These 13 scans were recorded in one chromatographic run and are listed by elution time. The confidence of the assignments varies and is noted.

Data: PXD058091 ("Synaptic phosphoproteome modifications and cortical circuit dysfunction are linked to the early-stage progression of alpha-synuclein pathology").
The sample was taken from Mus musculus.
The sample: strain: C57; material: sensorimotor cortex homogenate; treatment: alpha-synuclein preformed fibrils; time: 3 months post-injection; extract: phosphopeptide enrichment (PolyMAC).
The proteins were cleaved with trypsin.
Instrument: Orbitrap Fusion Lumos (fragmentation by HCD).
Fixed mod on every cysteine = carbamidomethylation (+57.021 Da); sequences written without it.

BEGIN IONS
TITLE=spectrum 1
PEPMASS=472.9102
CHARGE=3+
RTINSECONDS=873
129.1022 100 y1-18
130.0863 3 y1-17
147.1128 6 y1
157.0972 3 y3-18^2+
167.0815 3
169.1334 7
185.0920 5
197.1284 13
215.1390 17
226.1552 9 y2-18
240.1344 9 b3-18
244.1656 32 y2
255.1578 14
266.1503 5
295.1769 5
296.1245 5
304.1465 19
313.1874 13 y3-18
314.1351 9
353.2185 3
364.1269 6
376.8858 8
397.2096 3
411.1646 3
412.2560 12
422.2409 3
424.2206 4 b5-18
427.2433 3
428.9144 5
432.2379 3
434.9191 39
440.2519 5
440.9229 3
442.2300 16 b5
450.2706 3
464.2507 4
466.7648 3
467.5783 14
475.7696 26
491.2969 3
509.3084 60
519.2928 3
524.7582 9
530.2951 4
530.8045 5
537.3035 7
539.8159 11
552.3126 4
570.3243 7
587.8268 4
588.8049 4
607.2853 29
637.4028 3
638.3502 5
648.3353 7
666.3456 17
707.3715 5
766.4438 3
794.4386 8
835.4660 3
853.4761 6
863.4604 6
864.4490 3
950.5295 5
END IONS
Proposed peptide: VASPSQGQVGSSSPK as its M+1 isotope
P(correct): 50%
Precursor neutral mass: 1415.709 Da (M+1 peak)

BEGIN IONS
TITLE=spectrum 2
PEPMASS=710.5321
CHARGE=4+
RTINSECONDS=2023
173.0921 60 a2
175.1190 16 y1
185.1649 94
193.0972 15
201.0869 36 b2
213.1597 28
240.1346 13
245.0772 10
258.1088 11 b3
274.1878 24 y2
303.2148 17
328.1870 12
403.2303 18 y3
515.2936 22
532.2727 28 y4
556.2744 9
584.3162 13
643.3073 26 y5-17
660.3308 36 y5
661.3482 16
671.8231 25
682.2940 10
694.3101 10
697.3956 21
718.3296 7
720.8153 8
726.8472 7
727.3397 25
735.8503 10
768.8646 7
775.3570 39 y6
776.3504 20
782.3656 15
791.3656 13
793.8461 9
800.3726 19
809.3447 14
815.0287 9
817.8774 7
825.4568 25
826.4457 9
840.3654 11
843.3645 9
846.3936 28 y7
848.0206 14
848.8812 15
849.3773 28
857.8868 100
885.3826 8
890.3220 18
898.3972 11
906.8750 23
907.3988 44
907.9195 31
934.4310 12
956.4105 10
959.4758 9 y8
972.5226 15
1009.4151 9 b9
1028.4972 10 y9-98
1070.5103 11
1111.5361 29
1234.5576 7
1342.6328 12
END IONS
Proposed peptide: AEGYEKTDDVS(+79.97)EKT(+79.97)S(+79.97)LADQEEVR
P(correct): 65%
Other possibilities: AEGYEKT(+79.97)DDVS(+79.97)EKTS(+79.97)LADQEEVR [10%]
The site of the modification is ambiguous.
Precursor neutral mass: 2838.099 Da

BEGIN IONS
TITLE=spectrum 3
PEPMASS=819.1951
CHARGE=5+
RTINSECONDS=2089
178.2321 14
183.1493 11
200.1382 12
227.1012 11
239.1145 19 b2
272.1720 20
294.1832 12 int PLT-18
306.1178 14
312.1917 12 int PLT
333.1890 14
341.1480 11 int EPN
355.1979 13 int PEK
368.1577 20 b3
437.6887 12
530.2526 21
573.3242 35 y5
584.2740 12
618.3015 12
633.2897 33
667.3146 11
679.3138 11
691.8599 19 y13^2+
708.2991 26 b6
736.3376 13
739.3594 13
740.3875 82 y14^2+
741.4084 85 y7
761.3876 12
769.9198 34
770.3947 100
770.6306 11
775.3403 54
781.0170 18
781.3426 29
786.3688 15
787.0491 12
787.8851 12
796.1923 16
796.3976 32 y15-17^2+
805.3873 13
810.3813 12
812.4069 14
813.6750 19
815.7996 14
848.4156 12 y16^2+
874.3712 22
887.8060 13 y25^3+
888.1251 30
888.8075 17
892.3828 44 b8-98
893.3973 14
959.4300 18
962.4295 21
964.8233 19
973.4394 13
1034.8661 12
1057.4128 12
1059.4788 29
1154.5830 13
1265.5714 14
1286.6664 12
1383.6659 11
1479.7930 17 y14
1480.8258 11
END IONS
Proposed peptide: HTEPNETT(+79.97)PLTEPEKGPVETKSEPPESEAKPAPTEVK as its M+1 isotope
P(correct): 60%
Other possibilities: HTEPNET(+79.97)TPLTEPEKGPVETKSEPPESEAKPAPTEVK as its M+1 isotope [25%]
The site of the modification is ambiguous.
Taxon: Mus musculus; Precursor neutral mass: 4090.939 Da (M+1 peak)

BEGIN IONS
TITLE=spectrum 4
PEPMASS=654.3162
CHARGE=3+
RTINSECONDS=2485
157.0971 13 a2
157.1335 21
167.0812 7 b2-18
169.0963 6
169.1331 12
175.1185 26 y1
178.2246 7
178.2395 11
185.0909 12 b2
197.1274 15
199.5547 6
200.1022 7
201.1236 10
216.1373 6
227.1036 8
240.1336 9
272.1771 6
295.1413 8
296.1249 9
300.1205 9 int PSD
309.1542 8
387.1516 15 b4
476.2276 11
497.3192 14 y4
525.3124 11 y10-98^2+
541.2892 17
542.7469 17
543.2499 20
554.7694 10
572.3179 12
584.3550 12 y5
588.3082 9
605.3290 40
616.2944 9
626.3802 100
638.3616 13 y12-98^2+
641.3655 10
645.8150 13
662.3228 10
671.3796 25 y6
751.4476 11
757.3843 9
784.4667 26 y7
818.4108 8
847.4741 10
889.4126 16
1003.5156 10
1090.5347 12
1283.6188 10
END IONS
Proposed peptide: SPSDLSPES(+79.97)PVLSSPPKR as its M+1 isotope
P(correct): 90%
Modified residues: phosphorylation on S9; Precursor neutral mass: 1959.927 Da (M+1 peak)

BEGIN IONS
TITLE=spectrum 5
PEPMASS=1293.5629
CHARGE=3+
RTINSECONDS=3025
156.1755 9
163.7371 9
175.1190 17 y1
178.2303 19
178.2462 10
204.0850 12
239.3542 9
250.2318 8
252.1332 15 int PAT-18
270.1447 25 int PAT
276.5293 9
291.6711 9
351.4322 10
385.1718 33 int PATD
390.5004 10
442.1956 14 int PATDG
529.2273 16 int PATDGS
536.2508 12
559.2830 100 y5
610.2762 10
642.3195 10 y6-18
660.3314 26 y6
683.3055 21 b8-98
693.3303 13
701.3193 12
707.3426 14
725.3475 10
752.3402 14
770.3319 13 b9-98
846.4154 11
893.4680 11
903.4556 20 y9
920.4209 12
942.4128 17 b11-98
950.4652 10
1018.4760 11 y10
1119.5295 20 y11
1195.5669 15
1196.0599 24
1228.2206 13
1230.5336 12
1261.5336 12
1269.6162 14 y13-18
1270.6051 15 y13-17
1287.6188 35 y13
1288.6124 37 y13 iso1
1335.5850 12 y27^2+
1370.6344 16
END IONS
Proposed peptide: SAT(+79.97)PATDGSATPATDGSVTPATDGSIT(+79.97)PATDGSVTPATDR as its M+1 isotope
P(correct): 20%
Other possibilities: SATPATDGSAT(+79.97)PATDGSVTPATDGSIT(+79.97)PATDGSVTPATDR as its M+1 isotope [20%]; S(+79.97)ATPATDGSATPATDGSVTPATDGSIT(+79.97)PATDGSVTPATDR as its M+1 isotope [10%]; SATPAT(+79.97)DGSATPATDGSVTPATDGSIT(+79.97)PATDGSVTPATDR as its M+1 isotope [5%]
The site of the modification is ambiguous.
Precursor neutral mass: 3877.667 Da (M+1 peak)

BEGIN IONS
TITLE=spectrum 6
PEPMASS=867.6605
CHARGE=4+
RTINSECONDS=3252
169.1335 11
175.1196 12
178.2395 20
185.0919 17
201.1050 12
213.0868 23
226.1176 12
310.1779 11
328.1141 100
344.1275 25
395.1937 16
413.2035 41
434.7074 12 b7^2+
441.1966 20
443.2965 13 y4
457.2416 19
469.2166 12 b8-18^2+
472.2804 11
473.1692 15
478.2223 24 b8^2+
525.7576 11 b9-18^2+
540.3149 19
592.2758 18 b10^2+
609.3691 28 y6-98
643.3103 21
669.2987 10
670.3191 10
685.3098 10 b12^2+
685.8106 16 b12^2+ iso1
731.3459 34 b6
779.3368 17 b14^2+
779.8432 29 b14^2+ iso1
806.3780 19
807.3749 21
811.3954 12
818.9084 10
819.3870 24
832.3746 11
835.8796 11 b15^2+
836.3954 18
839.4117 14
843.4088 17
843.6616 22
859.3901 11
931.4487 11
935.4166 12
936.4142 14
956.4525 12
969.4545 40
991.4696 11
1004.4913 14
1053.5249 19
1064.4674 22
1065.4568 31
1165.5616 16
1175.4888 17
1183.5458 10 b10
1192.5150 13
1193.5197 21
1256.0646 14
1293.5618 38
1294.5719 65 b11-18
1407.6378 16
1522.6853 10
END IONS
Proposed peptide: RPFTNDHSLDEGMGLVHSNTATEHIPS(+79.97)PAKK as its M+1 isotope
P(correct): 80%
Precursor neutral mass: 3466.613 Da (M+1 peak)

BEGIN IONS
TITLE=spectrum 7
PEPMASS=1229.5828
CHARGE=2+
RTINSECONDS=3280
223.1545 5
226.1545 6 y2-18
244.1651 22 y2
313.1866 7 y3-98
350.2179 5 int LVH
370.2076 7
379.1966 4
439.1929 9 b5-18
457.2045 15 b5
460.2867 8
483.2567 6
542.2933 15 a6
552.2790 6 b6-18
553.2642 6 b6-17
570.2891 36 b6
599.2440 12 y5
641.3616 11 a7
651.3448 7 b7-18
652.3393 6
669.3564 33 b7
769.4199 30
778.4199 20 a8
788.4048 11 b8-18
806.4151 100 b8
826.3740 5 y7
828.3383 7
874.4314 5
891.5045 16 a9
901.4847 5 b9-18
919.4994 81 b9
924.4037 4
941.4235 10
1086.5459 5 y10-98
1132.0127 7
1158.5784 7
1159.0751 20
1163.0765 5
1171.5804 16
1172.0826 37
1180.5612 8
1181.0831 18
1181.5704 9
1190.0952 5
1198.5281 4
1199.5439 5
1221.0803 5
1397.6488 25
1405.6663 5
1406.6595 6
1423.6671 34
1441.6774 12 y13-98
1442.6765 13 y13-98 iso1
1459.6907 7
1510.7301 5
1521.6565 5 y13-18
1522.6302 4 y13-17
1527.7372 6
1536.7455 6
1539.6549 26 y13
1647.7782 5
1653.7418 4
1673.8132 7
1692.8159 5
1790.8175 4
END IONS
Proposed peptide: PGSSQLVHIPEETQENISTS(+79.97)PK
P(correct): 85%
Modified residues: phosphorylation on S20; Taxon: Mus musculus; Precursor neutral mass: 2457.151 Da

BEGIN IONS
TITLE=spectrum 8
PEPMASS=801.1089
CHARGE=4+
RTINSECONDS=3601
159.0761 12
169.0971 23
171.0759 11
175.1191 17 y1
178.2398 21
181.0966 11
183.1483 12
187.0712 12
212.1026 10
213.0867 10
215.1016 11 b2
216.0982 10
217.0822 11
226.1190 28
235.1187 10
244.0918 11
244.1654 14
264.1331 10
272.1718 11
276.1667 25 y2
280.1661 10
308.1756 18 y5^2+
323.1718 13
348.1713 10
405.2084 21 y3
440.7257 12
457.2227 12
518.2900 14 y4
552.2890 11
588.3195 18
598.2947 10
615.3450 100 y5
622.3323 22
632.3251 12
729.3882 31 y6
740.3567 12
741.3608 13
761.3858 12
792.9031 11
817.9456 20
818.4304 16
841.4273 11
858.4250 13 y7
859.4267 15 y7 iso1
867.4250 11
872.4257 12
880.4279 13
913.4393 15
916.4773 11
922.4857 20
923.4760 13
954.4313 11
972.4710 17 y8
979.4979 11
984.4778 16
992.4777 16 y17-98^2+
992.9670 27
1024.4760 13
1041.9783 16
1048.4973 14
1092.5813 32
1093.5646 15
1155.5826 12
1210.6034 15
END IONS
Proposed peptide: VDNSSLTGESEPQTRS(+79.97)PDFTNENPLETR as its M+1 isotope
P(correct): 65%
Other possibilities: VDNSSLTGESEPQT(+79.97)RSPDFTNENPLETR as its M+1 isotope [10%]
The site of the modification is ambiguous.
Precursor neutral mass: 3200.406 Da (M+1 peak)

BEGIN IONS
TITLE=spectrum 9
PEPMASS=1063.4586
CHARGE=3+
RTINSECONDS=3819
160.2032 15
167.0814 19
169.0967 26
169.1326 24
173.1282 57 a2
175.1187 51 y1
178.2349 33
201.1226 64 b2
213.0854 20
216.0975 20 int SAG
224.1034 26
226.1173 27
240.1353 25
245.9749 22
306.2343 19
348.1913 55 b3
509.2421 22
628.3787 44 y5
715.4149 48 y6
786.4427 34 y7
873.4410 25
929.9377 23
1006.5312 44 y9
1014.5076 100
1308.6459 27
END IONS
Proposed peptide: SLFLEQS(+79.97)SAGQYTN(+0.98)SDEEDGYASPEVKR
P(correct): 25%
Other possibilities: SLFLEQSSAGQYTNS(+79.97)DEEDGYASPEVKR as its M+1 isotope [15%]; SLFLEQSS(+79.97)AGQYTNSDEEDGYASPEVKR as its M+1 isotope [15%]; SLFLEQS(+79.97)SAGQYTNSDEEDGYASPEVKR as its M+1 isotope [10%]
Precursor neutral mass: 3187.354 Da

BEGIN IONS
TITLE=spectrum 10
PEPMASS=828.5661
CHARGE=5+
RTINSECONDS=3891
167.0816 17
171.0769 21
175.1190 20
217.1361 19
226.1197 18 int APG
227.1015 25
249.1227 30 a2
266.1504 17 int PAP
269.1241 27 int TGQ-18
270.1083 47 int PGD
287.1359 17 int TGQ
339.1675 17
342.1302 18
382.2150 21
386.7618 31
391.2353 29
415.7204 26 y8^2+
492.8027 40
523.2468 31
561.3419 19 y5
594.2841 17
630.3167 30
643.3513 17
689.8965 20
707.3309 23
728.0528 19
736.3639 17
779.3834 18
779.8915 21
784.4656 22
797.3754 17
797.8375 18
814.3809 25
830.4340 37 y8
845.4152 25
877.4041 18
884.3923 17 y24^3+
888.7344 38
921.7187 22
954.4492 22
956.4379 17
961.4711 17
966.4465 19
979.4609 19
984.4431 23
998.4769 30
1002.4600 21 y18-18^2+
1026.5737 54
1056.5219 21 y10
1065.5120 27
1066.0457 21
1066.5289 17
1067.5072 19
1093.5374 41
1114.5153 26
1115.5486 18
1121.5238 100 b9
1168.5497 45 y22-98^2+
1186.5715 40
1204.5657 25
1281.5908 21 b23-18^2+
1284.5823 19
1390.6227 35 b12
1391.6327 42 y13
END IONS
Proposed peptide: FEDYLREPAPGDPGCGPEELRPPS(+79.97)PAS(+79.97)PEGPDTGQKK as its M+1 isotope
P(correct): 60%
Precursor neutral mass: 4137.794 Da (M+1 peak)

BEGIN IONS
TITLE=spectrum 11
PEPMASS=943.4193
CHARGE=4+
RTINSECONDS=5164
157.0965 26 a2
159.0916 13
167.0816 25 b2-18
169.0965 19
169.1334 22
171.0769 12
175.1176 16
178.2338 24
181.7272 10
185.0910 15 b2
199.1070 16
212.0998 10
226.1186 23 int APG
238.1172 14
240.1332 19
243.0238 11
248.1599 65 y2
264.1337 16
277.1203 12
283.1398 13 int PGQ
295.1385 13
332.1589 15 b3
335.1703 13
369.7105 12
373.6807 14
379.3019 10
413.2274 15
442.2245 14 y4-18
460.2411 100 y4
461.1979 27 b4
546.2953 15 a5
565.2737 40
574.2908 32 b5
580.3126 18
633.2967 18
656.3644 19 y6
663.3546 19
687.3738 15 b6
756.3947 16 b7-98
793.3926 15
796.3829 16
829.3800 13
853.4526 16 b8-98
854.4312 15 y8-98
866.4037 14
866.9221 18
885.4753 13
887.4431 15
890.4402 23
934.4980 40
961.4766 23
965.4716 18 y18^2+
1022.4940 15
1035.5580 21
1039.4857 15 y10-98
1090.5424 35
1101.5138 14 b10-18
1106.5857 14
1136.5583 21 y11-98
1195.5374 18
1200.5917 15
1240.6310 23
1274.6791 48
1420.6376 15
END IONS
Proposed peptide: SPFEIIS(+79.97)PPAS(+79.97)PPEMTGQRVPSAPGQES(+79.97)PVPDTK
P(correct): 40%
Other possibilities: SPFEIIS(+79.97)PPASPPEMTGQRVPS(+79.97)APGQES(+79.97)PVPDTK [15%]; SPFEIISPPAS(+79.97)PPEMTGQRVPS(+79.97)APGQES(+79.97)PVPDTK [10%]; SPFEIIS(+79.97)PPASPPEMT(+79.97)GQRVPSAPGQES(+79.97)PVPDTK [10%]
The site of the modification is ambiguous.
Precursor neutral mass: 3769.648 Da

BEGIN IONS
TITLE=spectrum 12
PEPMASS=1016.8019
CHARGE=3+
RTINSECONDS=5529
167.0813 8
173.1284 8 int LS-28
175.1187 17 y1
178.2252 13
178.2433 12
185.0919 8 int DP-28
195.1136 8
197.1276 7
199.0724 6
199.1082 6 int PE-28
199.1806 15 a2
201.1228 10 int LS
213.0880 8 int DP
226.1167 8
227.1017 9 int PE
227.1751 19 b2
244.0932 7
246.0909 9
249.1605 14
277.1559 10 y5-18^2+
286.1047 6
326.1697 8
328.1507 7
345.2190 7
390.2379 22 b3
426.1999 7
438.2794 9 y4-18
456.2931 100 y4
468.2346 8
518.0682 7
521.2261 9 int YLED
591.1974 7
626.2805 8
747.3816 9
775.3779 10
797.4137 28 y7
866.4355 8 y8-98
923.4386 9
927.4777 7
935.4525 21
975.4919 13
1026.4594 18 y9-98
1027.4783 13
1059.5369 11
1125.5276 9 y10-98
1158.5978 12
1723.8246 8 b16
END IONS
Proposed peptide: ILYLEDLDLSSSESGTTVCS(+79.97)PEDPALR as its M+1 isotope
P(correct): 90%
Modified residues: phosphorylation on S20; Taxon: Mus musculus; Precursor neutral mass: 3047.384 Da (M+1 peak)

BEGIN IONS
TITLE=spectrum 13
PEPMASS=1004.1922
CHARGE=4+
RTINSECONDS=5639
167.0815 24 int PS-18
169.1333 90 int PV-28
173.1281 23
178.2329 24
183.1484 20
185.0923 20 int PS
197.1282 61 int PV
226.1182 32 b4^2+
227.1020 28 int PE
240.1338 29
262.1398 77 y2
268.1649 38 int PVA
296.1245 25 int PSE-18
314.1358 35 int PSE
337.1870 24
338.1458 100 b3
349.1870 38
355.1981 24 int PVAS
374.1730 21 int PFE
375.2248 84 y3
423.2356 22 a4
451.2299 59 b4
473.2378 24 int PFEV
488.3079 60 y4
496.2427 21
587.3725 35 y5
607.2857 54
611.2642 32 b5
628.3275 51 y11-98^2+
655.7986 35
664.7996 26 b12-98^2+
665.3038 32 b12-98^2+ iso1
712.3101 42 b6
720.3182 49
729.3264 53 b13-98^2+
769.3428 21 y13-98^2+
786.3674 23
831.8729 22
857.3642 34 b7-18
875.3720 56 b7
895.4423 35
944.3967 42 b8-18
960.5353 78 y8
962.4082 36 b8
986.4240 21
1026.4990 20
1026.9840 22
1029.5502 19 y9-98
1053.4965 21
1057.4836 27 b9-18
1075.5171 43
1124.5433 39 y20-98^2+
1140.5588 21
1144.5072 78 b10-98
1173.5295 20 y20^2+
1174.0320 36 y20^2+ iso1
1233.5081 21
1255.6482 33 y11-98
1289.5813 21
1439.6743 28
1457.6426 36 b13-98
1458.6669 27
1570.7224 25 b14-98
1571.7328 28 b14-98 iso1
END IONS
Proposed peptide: AEHICTYSLS(+79.97)PSELPVASVEKDS(+79.97)PES(+79.97)PFEVIIDK
P(correct): 85%
Other possibilities: AEHICTYSLS(+79.97)PSELPVAS(+79.97)VEKDSPES(+79.97)PFEVIIDK [5%]
The site of the modification is ambiguous.
Modified residues: phosphorylation on S10, phosphorylation on S23 and phosphorylation on S26; Taxon: Mus musculus; Precursor neutral mass: 4012.740 Da